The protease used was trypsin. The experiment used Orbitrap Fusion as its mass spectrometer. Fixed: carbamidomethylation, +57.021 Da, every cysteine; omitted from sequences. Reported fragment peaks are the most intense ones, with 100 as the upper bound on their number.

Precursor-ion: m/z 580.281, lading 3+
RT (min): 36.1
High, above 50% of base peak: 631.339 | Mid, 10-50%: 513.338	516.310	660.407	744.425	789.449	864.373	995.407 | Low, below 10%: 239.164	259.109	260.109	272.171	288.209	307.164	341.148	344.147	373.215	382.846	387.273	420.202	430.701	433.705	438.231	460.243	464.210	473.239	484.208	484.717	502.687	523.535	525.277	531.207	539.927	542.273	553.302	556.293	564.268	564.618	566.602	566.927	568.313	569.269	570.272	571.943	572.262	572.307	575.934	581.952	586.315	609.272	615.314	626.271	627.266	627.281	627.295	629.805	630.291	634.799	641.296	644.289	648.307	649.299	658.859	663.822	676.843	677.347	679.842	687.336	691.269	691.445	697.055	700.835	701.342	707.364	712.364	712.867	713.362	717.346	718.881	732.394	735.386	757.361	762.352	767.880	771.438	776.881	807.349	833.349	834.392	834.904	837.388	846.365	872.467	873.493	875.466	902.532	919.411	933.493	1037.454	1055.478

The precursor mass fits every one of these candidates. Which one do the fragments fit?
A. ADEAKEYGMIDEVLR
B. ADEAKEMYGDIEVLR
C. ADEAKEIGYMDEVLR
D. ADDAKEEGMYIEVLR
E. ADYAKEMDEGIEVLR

Final answer: A, ADEAKEYGMIDEVLR. Counting the matched b and y ions gives 14 for A, 9 for B, 9 for C, 4 for D and 4 for E.

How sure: almost certain
What each peak is:
631.339 → y5
744.425 → y6
516.310 → y4
864.373 → b8
995.407 → b9
644.289 → b6
776.881 → y13^2
677.347 → y11^2+i
712.867 → y12^2+i
875.466 → y7
834.392 → y14^2
387.273 → y3
807.349 → b7
712.364 → y12^2
307.164 → y5-18^2
767.880 → y13-18^2
676.843 → y11^2
846.365 → b8-18
344.147 → internal-DEV
627.266 → b6-17
626.271 → b6-18
438.231 → y7^2